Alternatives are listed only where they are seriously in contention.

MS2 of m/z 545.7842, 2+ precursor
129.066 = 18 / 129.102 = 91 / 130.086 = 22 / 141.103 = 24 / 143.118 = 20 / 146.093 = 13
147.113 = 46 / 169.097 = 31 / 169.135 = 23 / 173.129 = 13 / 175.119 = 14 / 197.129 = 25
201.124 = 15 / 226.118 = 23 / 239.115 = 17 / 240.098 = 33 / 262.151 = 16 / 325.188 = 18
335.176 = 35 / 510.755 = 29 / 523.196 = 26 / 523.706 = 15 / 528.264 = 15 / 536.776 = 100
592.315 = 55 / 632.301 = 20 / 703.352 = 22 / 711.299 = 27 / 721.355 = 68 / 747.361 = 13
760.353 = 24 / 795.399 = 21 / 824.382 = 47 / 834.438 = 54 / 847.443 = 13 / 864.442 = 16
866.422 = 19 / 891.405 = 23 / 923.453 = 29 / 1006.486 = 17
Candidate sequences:
#1 QQIEGSIGMK (99%)
PTMs: none
Molecular formula: C45H79N13O16S
Monoisotopic mass: 1089.5488 Da
Mass error: +4.6 ppm
Cleavages seen: 5 of 9
Observed mass: 1089.554 Da
Order not fixed by the main ion series: G5-I7, G8-M9
Explained peaks: 536.776 (prec-H2O 2+), 129.102 (y1-H2O), 721.355 (y7), 592.315 (y6), 834.438 (y8), 147.113 (y1), 335.176 (y3), 240.098 (b2-NH3), 703.352 (y7-H2O), 130.086 (y1-NH3), 795.399 (b8-H2O), 239.115 (b2-H2O), 201.124 (internal-SI), 173.129 (internal-SI-CO)

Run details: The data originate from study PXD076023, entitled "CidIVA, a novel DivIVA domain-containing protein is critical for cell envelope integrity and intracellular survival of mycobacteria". Conditions of this sample: organism: Mycobacterium smegmatis; material: cell lysate immunoprecipitate; treatment: anti-FLAG pull-down; time: 12 h growth. Proteins were subjected to digestion with trypsin. Peptides were fragmented with HCD and the spectra were recorded on orbitrap.